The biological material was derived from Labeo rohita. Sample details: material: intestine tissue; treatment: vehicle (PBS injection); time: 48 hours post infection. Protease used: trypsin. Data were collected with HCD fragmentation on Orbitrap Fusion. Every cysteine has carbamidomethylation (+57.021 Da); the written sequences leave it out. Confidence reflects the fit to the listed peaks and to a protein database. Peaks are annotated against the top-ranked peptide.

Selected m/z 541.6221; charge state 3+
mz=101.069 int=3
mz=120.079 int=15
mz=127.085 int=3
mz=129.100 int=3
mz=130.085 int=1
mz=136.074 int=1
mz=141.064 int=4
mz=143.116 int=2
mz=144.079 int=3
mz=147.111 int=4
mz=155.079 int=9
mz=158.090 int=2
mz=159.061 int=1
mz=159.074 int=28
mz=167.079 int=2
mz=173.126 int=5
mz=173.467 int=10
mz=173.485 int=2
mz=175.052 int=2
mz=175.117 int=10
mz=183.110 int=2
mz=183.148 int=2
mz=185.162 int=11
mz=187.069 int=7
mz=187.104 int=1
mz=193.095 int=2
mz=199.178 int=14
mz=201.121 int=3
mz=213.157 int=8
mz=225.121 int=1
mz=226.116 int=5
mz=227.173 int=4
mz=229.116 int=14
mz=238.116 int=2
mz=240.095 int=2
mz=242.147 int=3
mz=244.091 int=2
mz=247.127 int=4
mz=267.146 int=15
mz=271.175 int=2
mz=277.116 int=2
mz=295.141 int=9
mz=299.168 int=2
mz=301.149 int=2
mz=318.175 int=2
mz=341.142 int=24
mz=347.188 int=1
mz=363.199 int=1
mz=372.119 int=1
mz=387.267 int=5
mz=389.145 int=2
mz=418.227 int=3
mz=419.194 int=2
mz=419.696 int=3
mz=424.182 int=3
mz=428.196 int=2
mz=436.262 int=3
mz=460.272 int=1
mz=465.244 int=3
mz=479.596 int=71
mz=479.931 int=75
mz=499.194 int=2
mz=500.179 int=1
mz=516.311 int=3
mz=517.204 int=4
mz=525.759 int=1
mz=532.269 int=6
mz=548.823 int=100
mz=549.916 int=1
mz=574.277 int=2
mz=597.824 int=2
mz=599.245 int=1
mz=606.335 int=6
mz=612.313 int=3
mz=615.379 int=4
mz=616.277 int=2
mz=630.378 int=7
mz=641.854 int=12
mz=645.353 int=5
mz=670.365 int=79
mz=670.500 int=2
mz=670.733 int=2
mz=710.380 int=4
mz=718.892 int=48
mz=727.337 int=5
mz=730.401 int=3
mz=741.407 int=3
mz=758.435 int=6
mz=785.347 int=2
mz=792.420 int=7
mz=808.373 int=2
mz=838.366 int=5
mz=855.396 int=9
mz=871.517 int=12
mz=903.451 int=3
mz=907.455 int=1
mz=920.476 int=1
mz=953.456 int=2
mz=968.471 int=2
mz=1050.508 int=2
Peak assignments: {"175.117": "y1", "387.267": "y3", "516.311": "y4", "615.379": "y5", "730.401": "y6", "548.823": "y9++", "606.335": "y10++", "641.854": "y11++", "670.365": "y12++", "718.892": "y13++", "479.596": "y13+++", "187.069": "b2", "341.142": "b4", "158.090": "y1-NH3", "271.175": "y2-NH3", "597.824": "y10-NH3++", "710.380": "y13-NH3++", "159.074": "a2", "127.085": "internal PG-CO", "155.079": "internal PG", "185.162": "internal VL-CO", "201.121": "internal VE-CO", "213.157": "internal VL", "226.116": "internal APG", "229.116": "internal VE", "244.091": "internal GAD", "479.931": "y13+++ isotope"}
Suggested sequence: DAPGADPLRDVEVLR
Certainty: secure
Mods: none
Molecular formula: C69H115N21O24
Mass error: +1.3 ppm
Intensity explained: 68%
Backbone bonds with an ion: 10 of 14
Probably co-isolated: QMEQVSQFLNAAEK (3+), giving y1 147.111, y3 347.188, b3 389.145, y4 418.227, b4 517.204, y5 532.269, y6 645.353, y7 792.420, y8 920.476